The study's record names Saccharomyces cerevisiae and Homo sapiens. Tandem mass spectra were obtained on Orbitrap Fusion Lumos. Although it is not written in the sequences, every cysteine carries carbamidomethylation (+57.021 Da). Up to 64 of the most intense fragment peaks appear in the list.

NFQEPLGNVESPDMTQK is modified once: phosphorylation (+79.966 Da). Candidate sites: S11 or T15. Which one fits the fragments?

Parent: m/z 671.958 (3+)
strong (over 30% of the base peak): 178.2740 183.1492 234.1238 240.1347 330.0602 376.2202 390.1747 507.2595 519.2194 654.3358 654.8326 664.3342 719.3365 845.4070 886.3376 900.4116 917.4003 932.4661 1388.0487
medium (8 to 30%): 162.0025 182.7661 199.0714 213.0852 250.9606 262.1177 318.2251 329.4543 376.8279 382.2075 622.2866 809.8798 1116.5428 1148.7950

Site: S11. Peptide: NFQEPLGNVES[+79.9663]PDMTQK. The ions y3 at 376.2202, y4 at 507.2595 and y6 at 719.3365 fit S11 and not T15.

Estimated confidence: 0.99
Assigned peaks: 917.4003 is y8-H3PO4, 719.3365 is y6, 234.1238 is a2, 376.2202 is y3, 519.2194 is b4, 900.4116 is b8, 507.2595 is y4, 886.3376 is y7, 390.1747 is b3, 622.2866 is y5, 382.2075 is int. PLGN, 213.0852 is int. PD, 262.1177 is b2